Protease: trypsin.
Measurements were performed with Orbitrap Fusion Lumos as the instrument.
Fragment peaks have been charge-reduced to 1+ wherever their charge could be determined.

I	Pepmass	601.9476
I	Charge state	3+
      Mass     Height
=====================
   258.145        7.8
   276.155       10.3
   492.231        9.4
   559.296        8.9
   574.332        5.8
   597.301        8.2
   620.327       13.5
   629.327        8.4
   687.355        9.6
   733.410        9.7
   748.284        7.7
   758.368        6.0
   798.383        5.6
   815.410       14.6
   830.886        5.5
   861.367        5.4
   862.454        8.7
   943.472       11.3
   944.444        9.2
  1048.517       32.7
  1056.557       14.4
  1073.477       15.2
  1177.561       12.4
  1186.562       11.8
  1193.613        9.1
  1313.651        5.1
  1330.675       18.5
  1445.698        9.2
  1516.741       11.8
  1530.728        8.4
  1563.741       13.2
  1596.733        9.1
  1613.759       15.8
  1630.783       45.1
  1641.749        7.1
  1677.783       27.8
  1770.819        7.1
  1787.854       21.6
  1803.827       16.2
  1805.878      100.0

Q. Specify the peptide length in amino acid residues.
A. Length: 14 residues.

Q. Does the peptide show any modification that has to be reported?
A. Yes. The peptide carries the following: acetylation on the N-terminus.

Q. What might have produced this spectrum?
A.
- (ac)-MNADHHLQQQQQQR: 99%

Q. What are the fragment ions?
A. y4 = 559.296, y5 = 687.355, y6 = 815.410, y7 = 943.472, y8 = 1056.557, y9 = 1193.613, y10 = 1330.675, y11 = 1445.698, y12 = 1516.741, y13 = 1630.783, b6 = 748.284, b7 = 861.367, y6-NH3 = 798.383, y10-NH3 = 1313.651, y13-NH3 = 1613.759, precursor = 1803.827

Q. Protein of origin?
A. Transcriptional activator/repressor MOT3 (MOT3, P54785), residues 1 to 14.